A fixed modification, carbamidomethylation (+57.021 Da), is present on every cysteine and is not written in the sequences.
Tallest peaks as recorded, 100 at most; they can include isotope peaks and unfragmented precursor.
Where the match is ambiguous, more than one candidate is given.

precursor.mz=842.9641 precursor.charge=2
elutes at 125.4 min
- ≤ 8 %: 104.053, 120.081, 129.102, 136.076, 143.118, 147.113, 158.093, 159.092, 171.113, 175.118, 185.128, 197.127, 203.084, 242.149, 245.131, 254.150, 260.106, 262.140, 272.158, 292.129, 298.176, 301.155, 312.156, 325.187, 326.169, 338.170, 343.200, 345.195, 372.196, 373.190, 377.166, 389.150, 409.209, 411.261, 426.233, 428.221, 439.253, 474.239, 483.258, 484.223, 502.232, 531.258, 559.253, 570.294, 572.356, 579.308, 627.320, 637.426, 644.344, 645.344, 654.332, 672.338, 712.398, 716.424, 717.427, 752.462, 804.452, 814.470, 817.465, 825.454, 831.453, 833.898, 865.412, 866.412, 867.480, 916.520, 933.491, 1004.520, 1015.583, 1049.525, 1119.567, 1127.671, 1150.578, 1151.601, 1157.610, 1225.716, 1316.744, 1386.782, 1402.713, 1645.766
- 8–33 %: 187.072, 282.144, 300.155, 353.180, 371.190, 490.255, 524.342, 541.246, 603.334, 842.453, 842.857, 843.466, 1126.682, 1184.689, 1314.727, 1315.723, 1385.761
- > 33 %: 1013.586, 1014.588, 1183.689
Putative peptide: EGLAMGLPVTLLIDDK
Estimated confidence: almost certain, 99%
Modified residues: none | Chemical formula: C75H129N17O24S | Precursor mass error: +1.1 ppm | Share of listed intensity explained: 69% | Cleavages seen: 13 of 15 | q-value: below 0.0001 | Order taken from the database: E1-G2, P8-V9
Marked peaks: y1 = 147.11 | y2 = 262.14 | y3 = 377.17 | y4 = 490.26 | y5 = 603.33 | y6 = 716.42 | y7 = 817.47 | y9 = 1013.59 | y10 = 1126.68 | y11 = 1183.69 | y12 = 1314.73 | y13 = 1385.76 | b2 = 187.07 | b3 = 300.16 | b4 = 371.19 | b5 = 502.23 | b6 = 559.25 | b7 = 672.34 | y1-H2O = 129.10 | b3-H2O = 282.14 | b4-H2O = 353.18 | b5-H2O = 484.22 | b6-H2O = 541.25 | b7-H2O = 654.33 | a3 = 272.16 | a5 = 474.24 | a6 = 531.26 | a7 = 644.34 | internal GL-CO = 143.12 | internal GL = 171.11 | internal LA = 185.13 | internal PV = 197.13 | internal AM = 203.08 | internal GLA = 242.15 | internal AMG = 260.11 | internal PVT = 298.18 | internal GLAM = 373.19 | internal LPVT = 411.26 | internal PVTLL = 524.34 | internal PVTLLI = 637.43 | imm. M = 104.05 | b3 13C = 301.16 | b4 13C = 372.20 | a7 13C = 645.34 | y6 13C = 717.43 | y9 13C = 1014.59 | y9 13C2 = 1015.58 | y11 13C = 1184.69 | y12 13C = 1315.72

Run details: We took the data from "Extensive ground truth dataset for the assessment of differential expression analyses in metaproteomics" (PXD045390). FASP (pure cultures, matrix 1) or S-Trap (matrices 2, 3) lysis and tryptic digestion, C18 desalting; peptides mixed at defined ratios; 1 µg on 75 cm C18 nanoLC, 140 min gradient, Orbitrap Exploris 480 DDA top15. Peptides were generated by digestion with trypsin. Instrument: Orbitrap Exploris 480 (fragmentation by HCD).